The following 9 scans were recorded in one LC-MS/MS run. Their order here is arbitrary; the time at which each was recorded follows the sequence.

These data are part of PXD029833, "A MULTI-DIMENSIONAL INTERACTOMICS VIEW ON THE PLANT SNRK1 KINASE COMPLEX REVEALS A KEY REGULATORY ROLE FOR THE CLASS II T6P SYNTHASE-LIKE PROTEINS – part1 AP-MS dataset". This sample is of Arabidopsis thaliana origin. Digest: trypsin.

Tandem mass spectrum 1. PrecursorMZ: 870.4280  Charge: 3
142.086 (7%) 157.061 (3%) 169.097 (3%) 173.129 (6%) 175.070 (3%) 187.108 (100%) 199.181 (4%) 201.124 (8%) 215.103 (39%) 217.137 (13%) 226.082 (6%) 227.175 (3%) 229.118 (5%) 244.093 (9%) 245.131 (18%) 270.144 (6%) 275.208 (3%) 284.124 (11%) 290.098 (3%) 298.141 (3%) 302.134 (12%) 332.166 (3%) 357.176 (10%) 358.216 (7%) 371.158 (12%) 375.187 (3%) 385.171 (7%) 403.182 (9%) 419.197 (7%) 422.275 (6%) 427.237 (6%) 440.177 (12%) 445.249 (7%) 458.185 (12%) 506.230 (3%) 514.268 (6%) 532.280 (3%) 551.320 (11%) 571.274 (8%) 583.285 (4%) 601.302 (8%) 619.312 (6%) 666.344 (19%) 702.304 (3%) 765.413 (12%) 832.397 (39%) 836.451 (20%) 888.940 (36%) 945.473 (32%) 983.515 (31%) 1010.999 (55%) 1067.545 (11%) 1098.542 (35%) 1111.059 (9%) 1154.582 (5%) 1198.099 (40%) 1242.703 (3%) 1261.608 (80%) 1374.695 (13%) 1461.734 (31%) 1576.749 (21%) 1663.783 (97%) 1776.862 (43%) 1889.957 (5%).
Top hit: DVSSSIMLISDSIYDFAVDEFKK [99%]
Fragment ions:
- 275.208: y2
- 422.275: y3
- 551.320: y4
- 666.344: y5
- 765.413: y6
- 836.451: y7
- 983.515: y8
- 1098.542: y9
- 1261.608: y10
- 1374.695: y11
- 1461.734: y12
- 1576.749: y13
- 1663.783: y14
- 832.397: y14^2+
- 1776.862: y15
- 888.940: y15^2+
- 1889.957: y16
- 945.473: y16^2+
- 1010.999: y17^2+
- 1067.545: y18^2+
- 1111.059: y19^2+
- 1154.582: y20^2+
- 1198.099: y21^2+
- 215.103: b2
- 302.134: b3
- 284.124: b3-18
- 371.158: b4-18
- 458.185: b5-18
- 571.274: b6-18
- 702.304: b7-18
- 187.108: a2
- 157.061: int SS-18
- 173.129: int SI-28
- 175.070: int SS
- 199.181: int LI-28
- 201.124: int SI
- 217.137: int IM-28
- 227.175: int LI
- 245.131: int IM
- 290.098: int SDS
- 332.166: int SIM
- 358.216: int IML
- 375.187: int SSSI
- 403.182: int ISDS
- 419.197: int SSIM
- 445.249: int SIML
RT: 39.6 min

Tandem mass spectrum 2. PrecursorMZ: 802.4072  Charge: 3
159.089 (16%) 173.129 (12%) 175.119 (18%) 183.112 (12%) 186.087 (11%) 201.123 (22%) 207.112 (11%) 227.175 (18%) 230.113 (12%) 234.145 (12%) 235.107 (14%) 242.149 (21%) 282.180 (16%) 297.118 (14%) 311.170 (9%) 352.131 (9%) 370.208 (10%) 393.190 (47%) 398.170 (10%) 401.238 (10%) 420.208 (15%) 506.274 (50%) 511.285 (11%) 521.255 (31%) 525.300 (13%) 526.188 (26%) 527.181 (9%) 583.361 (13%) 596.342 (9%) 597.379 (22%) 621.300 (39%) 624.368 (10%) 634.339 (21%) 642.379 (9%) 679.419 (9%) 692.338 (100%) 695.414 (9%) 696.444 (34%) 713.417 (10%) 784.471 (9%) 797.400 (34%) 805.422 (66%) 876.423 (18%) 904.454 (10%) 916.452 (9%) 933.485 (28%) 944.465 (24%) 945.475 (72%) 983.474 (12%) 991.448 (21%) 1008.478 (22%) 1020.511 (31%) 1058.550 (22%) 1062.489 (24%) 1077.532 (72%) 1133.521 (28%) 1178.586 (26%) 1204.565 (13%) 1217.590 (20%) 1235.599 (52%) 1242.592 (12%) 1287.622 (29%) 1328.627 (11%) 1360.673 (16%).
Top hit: VTVTQLAASGNQGTGSQIADISMR [99%]
Fragment ions:
- 175.119: y1
- 393.190: y3
- 506.274: y4
- 621.300: y5
- 692.338: y6
- 805.422: y7
- 933.485: y8
- 1020.511: y9
- 1077.532: y10
- 1178.586: y11
- 1235.599: y12
- 201.123: b2
- 401.238: b4
- 642.379: b6
- 713.417: b7
- 916.452: y8-17
- 1217.590: y12-18
- 183.112: b2-18
- 282.180: b3-18
- 511.285: b5-18
- 624.368: b6-18
- 173.129: a2
- 186.087: int QG
- 230.113: int TQ
- 242.149: int QL
RT: 31.8 min

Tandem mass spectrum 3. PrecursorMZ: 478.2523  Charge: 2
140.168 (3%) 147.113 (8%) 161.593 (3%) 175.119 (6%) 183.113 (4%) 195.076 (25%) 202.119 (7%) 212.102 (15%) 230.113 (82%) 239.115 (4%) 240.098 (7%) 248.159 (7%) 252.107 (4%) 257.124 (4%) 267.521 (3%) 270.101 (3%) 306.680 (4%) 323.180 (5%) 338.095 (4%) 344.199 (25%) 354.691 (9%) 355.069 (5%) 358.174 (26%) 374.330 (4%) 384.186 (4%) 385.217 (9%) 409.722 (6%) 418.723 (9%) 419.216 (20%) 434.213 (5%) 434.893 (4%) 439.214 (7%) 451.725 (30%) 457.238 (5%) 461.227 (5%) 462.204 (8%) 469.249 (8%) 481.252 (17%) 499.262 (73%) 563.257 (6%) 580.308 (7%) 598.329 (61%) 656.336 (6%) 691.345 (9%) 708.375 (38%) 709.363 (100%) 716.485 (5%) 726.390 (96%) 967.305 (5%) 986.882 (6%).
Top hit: TQQVGGHTK [99%]
Fragment ions:
- 147.113: y1
- 248.159: y2
- 385.217: y3
- 499.262: y5
- 598.329: y6
- 726.390: y7
- 230.113: b2
- 358.174: b3
- 457.238: b4
- 481.252: y5-18
- 708.375: y7-18
- 709.363: y7-17
- 354.691: y7-18^2+
- 418.723: y8-18^2+
- 419.216: y8-17^2+
- 212.102: b2-18
- 202.119: a2
- 469.249: precursor-18^2+
- 239.115: int HT
- 252.107: int GGH
- 257.124: int QQ
RT: 18.8 min

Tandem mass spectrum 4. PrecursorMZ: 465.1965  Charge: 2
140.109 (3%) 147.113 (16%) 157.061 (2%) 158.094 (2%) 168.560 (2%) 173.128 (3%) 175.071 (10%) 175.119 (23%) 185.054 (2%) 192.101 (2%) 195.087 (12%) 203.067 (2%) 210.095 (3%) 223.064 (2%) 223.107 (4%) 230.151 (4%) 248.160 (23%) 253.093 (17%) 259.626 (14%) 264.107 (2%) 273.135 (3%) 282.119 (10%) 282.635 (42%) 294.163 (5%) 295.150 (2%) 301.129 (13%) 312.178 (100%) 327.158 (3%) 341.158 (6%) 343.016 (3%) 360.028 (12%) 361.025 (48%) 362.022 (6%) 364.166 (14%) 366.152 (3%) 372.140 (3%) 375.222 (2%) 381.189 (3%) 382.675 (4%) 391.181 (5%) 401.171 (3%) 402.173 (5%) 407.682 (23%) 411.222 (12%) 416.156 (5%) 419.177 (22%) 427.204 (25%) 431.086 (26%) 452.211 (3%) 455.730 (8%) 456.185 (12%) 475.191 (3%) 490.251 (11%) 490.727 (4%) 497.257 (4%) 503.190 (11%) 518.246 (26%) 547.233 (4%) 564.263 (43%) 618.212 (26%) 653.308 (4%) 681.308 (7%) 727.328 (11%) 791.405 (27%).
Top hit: DSYHDHR [99%]
Fragment ions:
- 175.119: y1
- 312.178: y2
- 427.204: y3
- 564.263: y4
- 282.635: y4^2+
- 727.328: y5
- 364.166: y5^2+
- 407.682: y6^2+
- 203.067: b2
- 503.190: b4
- 618.212: b5
- 158.094: y1-17
- 295.150: y2-17
- 547.233: y4-17
- 185.054: b2-18
- 175.071: a2
- 475.191: a4
- 456.185: precursor-18^2+
- 253.093: int HD
- 273.135: int YH-28
- 301.129: int YH
- 416.156: int YHD
RT: 19.0 min

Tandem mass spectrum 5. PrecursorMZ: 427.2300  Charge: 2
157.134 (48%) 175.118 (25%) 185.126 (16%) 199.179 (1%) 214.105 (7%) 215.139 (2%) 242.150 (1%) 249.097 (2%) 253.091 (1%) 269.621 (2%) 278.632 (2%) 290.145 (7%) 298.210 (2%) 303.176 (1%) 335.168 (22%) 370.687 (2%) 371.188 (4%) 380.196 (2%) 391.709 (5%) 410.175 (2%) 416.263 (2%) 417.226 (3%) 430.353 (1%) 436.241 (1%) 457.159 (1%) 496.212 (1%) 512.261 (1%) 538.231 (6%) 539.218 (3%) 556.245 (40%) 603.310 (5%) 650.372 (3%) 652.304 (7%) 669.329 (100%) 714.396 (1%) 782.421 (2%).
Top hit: AILEHDR [99%]
Fragment ions:
- 175.118: y1
- 290.145: y2
- 556.245: y4
- 669.329: y5
- 335.168: y5^2+
- 782.421: y6
- 391.709: y6^2+
- 185.126: b2
- 298.210: b3
- 410.175: y3-17
- 538.231: y4-18
- 539.218: y4-17
- 269.621: y4-18^2+
- 652.304: y5-17
- 157.134: a2
- 253.091: int HD
RT: 22.3 min

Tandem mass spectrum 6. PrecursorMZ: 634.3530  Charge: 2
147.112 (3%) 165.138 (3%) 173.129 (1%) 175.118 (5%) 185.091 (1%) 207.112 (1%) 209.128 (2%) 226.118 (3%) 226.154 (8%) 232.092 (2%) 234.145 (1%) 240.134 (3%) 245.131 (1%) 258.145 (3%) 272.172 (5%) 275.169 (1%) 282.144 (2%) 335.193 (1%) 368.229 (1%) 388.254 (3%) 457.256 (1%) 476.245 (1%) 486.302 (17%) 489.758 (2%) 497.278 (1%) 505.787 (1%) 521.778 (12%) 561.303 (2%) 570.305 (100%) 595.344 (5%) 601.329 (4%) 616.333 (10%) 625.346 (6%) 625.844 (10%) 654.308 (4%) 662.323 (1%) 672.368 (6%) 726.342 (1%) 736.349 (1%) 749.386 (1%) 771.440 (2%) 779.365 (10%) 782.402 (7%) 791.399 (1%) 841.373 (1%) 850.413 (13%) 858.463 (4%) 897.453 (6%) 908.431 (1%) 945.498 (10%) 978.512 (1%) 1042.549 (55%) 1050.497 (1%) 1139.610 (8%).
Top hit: KPPSSVADTPLR [99%]
Fragment ions:
- 175.118: y1
- 486.302: y4
- 601.329: y5
- 672.368: y6
- 771.440: y7
- 858.463: y8
- 945.498: y9
- 1042.549: y10
- 521.778: y10^2+
- 1139.610: y11
- 570.305: y11^2+
- 226.154: b2
- 782.402: b8
- 368.229: y3-17
- 561.303: y11-18^2+
- 209.128: b2-17
- 625.346: precursor-18^2+
- 625.844: precursor-17^2+
- 185.091: int PS
- 240.134: int SVA-18
- 258.145: int SVA
- 282.144: int PPS
RT: 24.8 min

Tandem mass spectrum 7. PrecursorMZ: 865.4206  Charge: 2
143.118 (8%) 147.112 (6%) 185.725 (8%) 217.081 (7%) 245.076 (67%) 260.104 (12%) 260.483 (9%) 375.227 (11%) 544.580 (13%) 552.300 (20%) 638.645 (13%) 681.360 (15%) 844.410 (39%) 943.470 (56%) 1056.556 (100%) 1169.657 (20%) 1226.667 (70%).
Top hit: DEMQGIIVYEYELK [99%]
Fragment ions:
- 147.112: y1
- 552.300: y4
- 844.410: y6
- 943.470: y7
- 1056.556: y8
- 1169.657: y9
- 1226.667: y10
- 245.076: b2
- 217.081: a2
- 260.104: int MQ
RT: 47.3 min

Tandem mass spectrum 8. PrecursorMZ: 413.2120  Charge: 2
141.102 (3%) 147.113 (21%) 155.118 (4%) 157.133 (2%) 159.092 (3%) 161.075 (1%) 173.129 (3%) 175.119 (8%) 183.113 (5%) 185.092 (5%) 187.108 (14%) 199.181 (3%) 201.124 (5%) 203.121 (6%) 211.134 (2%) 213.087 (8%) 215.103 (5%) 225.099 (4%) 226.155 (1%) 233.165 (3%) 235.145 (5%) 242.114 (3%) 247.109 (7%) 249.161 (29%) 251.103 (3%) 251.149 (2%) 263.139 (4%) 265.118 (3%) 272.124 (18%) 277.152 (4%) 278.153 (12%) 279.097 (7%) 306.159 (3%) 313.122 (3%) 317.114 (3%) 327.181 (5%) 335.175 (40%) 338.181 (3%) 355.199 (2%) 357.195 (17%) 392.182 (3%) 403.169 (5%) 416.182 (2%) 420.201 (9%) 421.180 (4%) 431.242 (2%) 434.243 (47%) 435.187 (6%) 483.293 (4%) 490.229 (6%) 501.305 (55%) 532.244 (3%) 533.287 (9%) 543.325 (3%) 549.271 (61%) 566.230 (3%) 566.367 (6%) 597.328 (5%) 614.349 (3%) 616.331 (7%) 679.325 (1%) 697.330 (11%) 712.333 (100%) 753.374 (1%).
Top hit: IYDVGMK [99%]
Fragment ions:
- 147.113: y1
- 278.153: y2
- 335.175: y3
- 434.243: y4
- 549.271: y5
- 712.333: y6
- 277.152: b2
- 392.182: b3
- 532.244: y5-17
- 249.161: a2
- 187.108: int DV-28
- 215.103: int DV
- 251.103: int YD-28
- 272.124: int DVG
- 279.097: int YD
- 435.187: int YDVG
RT: 26.5 min

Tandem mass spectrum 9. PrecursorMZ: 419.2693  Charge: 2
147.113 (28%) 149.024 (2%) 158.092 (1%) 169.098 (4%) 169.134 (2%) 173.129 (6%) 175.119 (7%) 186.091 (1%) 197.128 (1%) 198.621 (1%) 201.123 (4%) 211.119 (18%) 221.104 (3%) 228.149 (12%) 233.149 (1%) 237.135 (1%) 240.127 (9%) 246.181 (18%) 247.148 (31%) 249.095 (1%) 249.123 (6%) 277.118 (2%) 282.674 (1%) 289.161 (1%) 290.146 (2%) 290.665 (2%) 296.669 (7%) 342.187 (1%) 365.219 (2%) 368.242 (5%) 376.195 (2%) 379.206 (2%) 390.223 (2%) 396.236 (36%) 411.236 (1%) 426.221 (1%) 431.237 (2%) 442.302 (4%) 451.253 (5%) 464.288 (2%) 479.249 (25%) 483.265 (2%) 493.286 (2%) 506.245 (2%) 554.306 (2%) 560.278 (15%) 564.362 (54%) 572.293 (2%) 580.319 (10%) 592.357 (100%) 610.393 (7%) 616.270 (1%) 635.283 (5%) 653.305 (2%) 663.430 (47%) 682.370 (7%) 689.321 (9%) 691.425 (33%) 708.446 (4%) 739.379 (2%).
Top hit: ARPAPVVK [98%]
Fragment ions:
- 147.113: y1
- 246.181: y2
- 442.302: y4
- 610.393: y6
- 396.236: b4
- 198.621: b4^2+
- 493.286: b5
- 247.148: b5^2+
- 592.357: b6
- 691.425: b7
- 211.119: b2-17
- 379.206: b4-17
- 368.242: a4
- 564.362: a6
- 663.430: a7
- 169.098: int PA
- 169.134: int PV-28
- 197.128: int PV
- 365.219: int PAPV
- 464.288: int PAPVV
RT: 21.0 min